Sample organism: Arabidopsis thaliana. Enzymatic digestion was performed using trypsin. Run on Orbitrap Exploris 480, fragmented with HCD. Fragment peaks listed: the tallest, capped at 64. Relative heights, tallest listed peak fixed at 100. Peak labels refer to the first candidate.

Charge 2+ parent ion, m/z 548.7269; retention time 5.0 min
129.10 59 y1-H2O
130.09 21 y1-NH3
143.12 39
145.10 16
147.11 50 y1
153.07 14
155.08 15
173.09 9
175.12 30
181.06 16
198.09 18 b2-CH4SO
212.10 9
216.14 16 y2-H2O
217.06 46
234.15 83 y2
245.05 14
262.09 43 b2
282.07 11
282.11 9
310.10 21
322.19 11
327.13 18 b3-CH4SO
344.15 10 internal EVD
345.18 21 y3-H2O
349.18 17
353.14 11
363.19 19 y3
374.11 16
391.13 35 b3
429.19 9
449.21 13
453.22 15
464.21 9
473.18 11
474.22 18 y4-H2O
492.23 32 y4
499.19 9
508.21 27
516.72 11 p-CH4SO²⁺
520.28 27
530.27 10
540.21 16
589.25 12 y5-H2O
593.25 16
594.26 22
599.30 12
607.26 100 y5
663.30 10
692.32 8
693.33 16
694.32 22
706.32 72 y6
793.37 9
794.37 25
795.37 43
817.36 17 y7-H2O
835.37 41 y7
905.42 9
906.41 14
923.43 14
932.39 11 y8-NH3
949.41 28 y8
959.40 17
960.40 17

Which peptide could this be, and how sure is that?
M(ox)NEVDEESK
Confidence: almost certain
Other contenders: n/a

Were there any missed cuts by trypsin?
Missed cleavages: none.

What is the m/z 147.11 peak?
The signal at m/z 147.11 corresponds to y1, namely the last residue (K), charge 1+.

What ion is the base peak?
m/z 607.26: y5, the last 5 residues (DEESK), charge 1+.

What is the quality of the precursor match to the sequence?
The calculated m/z equals 548.7268; accordingly, the error equals +0.2 ppm.